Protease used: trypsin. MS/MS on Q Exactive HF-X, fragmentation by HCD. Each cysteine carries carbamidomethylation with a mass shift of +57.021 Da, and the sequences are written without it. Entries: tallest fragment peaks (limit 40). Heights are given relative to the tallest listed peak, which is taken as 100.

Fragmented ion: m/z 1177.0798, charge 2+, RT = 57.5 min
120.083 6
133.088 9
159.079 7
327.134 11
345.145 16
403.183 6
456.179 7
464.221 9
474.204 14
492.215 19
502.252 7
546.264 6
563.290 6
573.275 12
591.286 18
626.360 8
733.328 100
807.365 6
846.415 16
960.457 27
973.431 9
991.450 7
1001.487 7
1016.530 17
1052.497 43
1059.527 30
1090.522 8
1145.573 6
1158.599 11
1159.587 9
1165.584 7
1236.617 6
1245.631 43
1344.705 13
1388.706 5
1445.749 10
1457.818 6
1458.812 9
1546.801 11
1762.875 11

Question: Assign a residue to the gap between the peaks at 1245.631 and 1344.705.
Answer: With a residue mass of 99.068, valine (V) matches the gap of 99.074.

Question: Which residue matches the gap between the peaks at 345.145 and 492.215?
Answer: Between the peaks lies a gap of 147.070, matching phenylalanine (F), for which the residue mass is 147.068.

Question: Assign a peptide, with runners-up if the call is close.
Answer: SAADFVSETTVSVVNLPNDEMK
How sure: 99%

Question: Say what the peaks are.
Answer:
- 733.328: y6
- 846.415: y7
- 960.457: y8
- 1059.527: y9
- 1158.599: y10
- 1245.631: y11
- 1344.705: y12
- 1445.749: y13
- 1546.801: y14
- 1762.875: y16
- 159.079: b2
- 345.145: b4
- 492.215: b5
- 591.286: b6
- 807.365: b8
- 327.134: b4-H2O
- 474.204: b5-H2O
- 573.275: b6-H2O
- 991.450: b10-H2O
- 1090.522: b11-H2O
- 464.221: a5
- 563.290: a6
- 456.179: PNDE internal
- 120.083: immonium F

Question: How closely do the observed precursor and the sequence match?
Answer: Calculation gives m/z 1177.0650, hence an error of +12.5 ppm.

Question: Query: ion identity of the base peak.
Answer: The ion at m/z 733.328 is y6, corresponding to the last 6 residues (PNDEMK), charge 1+.

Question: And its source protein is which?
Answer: Ribonuclease Y (rny, A0A1D2LR56, Brochothrix thermosphacta), residues 201 to 222.